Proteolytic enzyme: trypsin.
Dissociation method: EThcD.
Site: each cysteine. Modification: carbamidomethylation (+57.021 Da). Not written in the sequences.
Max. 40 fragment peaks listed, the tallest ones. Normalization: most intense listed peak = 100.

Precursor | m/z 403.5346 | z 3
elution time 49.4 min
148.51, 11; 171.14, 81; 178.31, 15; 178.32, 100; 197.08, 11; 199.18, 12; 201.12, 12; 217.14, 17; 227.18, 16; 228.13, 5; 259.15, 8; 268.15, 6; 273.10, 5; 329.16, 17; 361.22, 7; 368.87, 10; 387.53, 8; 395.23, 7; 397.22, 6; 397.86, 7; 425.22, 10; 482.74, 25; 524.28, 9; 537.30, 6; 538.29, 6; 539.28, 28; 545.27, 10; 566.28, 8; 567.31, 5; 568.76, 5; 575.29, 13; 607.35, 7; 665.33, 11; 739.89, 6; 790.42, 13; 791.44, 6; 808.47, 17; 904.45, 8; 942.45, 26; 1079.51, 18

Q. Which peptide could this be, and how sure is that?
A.
1. MLDPANPWHK [99%]

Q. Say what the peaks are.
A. a2 217.14, z2 268.15, prec-NH3 3+ 397.86, y7 2+ 425.22, y8 2+ 482.74, y9 2+ 539.28, c5 545.27, y4 567.31, z5 665.33, c8 942.45, c9 1079.51

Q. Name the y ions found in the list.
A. y4, y7, y8 and y9.

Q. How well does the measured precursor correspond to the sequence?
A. We calculate m/z 403.5342, so the error is +1.0 ppm.

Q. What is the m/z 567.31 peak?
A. At m/z 567.31 the ion is y4, which denotes the last 4 residues (PWHK), charge 1+.